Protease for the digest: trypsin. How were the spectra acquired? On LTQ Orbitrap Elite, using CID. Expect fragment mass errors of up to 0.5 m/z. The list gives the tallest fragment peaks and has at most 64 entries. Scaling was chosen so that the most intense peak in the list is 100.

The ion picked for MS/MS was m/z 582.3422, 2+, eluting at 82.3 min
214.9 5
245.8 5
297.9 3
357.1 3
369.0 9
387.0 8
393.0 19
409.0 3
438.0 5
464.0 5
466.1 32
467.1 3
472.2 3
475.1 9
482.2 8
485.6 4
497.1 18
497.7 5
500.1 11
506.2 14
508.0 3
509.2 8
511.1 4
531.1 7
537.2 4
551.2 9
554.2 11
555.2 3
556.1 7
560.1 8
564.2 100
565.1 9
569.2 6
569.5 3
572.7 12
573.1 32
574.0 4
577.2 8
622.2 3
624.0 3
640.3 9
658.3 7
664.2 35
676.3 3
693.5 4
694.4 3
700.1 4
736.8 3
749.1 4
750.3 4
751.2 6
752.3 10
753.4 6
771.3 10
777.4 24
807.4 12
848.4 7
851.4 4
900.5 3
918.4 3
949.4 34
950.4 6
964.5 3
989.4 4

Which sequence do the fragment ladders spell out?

Precursor m/z = 582.3422, charge = 2+, neutral mass = 1162.670 Da.

The y ladder begins at 19.018 (water plus a proton) and is read from the C-terminus:
y ion 393.0: +374.0 = a stretch that the mass alone does not identify
y ion 506.2: +113.2 = L/I
y ion 577.2: +71.0 = A
y ion 664.2: +87.0 = S
y ion 777.4: +113.2 = L/I
y ion 848.4: +71.0 = A
y ion 949.4: +101.0 = T
What is left from the last y ion to MH+: 214.3 = possibly D + V, or L/I + T

b series, read from the N-terminus, starting from a proton (1.007):
b ion 387.0: +386.0 = a stretch that the mass alone does not identify
b ion 500.1: +113.1 = L/I
b ion 658.3: +158.2 = possibly A + S, or G + T
b ion 771.3: +113.0 = L/I
b ion 918.4: +147.1 = F
b ion 989.4: +71.0 = A
Step from the last b ion to MH+ less water: 156.3 = R

Result: [214.3 Da]TALSALFAR, incomplete where a mass is shown. L stands for leucine or isoleucine, which have the same mass.

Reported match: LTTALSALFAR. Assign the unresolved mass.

Gap 214.3 -> LT (214.132)
Total: 1162.671 Da calculated, 1162.670 Da from the precursor.

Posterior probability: 99%
Peak annotations:
  369.0 b4-18
  387.0 b4
  393.0 y3
  466.1 y9-18^2
  472.2 a5
  475.1 y9^2
  482.2 b5-18
  500.1 b5
  506.2 y4
  569.2 b6-18
  573.1 prec-18^2
  577.2 y5
  640.3 b7-18
  658.3 b7
  664.2 y6
  771.3 b8
  777.4 y7
  848.4 y8
  900.5 b9-18
  918.4 b9
  949.4 y9
  950.4 y9 iso1
  989.4 b10